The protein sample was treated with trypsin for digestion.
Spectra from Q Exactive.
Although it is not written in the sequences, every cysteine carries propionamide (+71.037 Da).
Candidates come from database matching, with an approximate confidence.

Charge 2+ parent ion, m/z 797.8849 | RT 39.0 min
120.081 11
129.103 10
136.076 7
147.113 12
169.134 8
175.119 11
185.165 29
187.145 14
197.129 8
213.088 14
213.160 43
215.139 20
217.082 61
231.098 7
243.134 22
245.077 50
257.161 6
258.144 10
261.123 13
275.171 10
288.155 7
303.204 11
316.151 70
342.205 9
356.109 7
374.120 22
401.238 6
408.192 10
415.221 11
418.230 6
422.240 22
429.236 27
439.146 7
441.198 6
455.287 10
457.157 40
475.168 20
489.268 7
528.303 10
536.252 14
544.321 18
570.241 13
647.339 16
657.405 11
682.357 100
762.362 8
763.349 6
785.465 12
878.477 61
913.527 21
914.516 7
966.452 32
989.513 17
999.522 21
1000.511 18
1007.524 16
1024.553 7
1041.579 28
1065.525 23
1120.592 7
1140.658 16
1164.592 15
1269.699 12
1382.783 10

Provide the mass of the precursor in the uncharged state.
Taking the proton mass 1.00728 off the m/z and then multiplying by 2 gives 1593.755 Da.

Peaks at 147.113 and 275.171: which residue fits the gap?
The observed gap, 128.058, agrees with the residue mass of glutamine (Q), 128.059.

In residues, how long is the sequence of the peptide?
It has 13 residues.

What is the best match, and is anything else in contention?
1. DEETLEPVPYFQK (confident, 99%)

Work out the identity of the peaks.
120.08 is immonium F, 129.10 is y(1)-H2O, 136.08 is immonium Y, 147.11 is y(1), 169.13 is internal PV-CO, 187.15 is internal TL-CO, 197.13 is internal PV, 213.09 is internal ET-H2O, 215.14 is internal TL, 217.08 is a(2), 231.10 is internal ET, 243.13 is internal LE, 245.08 is b(2), 257.16 is y(2)-H2O, 258.14 is y(2)-NH3, 261.12 is internal PY, 275.17 is y(2), 356.11 is b(3)-H2O, 374.12 is b(3), 408.19 is internal PYF, 422.24 is y(3), 457.16 is b(4)-H2O, 475.17 is b(4), 536.25 is internal PYFQ, 570.24 is b(5)-H2O, 682.36 is y(5), 878.48 is y(7), 989.51 is y(8)-H2O, 1007.52 is y(8)
Probable second peptide in the scan: TDVIVVGFDGTADGVK, 2+, precursor 796.92. Ions: 303.20 is y(3), 316.15 is b(3), 418.23 is y(4), 429.24 is b(4), 489.27 is y(5), 528.30 is b(5), 647.34 is y(7), 762.36 is y(8), 966.45 is y(10), 1065.53 is y(11), 1164.59 is y(12)